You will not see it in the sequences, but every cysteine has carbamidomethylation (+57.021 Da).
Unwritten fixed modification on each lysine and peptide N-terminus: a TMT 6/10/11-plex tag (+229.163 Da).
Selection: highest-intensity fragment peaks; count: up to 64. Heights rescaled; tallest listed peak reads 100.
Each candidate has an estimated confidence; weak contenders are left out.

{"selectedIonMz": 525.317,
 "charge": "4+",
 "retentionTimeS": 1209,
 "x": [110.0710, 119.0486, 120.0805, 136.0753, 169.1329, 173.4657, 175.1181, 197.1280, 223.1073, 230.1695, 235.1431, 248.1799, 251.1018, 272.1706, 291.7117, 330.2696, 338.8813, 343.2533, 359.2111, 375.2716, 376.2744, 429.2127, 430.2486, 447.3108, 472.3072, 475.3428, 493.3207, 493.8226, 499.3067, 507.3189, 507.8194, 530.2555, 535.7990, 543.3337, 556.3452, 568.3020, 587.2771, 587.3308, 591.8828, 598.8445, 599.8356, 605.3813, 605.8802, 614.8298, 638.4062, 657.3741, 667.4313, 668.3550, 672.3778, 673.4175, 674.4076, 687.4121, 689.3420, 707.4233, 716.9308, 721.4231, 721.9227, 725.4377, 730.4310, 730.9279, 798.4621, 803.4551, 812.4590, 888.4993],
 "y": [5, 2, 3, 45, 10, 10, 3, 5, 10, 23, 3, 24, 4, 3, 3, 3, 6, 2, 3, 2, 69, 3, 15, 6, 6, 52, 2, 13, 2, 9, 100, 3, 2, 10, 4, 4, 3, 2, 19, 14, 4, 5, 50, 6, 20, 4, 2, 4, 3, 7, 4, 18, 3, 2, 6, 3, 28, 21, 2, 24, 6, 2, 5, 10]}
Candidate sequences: {"EAINKPVYSYVK": "secure"}
Formula: C90[13C]12H163N18[15N]3O25; Calculated mass: 2097.2443 Da; Share of listed intensity explained: 73%; Cleavages seen: 11 of 11; Protein match: Ysc84 actin-binding domain-containing protein (CTHT_0020290, G0S3A4); Taxon: Chaetomium thermophilum; Residues whose order the peaks leave open: none
Fragment ions: 507.82 b5++ | 376.27 y1+ | 475.34 y2+ | 605.88 b7++ | 136.08 imm Y | 721.92 b9-H2O++ | 730.93 b9++ | 230.17 intact tag | 725.44 y4+ | 638.41 y3+ | 687.41 b8++ | 430.25 b2+ | 169.13 internal PV-CO | 543.33 b3+ | 223.11 internal YS-CO | 888.50 y5+ | 472.31 internal NK | 197.13 internal PV | 812.46 b10++ | 251.10 internal YS | 556.35 b6++ | 657.37 b4+ | 359.21 b1+ | 803.46 b10-H2O++ | 499.31 b5-NH3++ | 707.42 y4-H2O+

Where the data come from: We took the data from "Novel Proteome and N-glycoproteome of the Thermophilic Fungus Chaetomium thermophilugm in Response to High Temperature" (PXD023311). The origin of the sample is Thermochaetoides thermophila. Sample conditions: strain: CGMCC 3.17990; material: mycelium; medium: CCM medium; time: 3 days growth; temperature: 30, 50 and 55 °C mixed in one TMT set; fraction: 17. Proteins were subjected to digestion with trypsin. The peptide ions were fragmented by HCD; the mass spectrometer was Q Exactive Plus.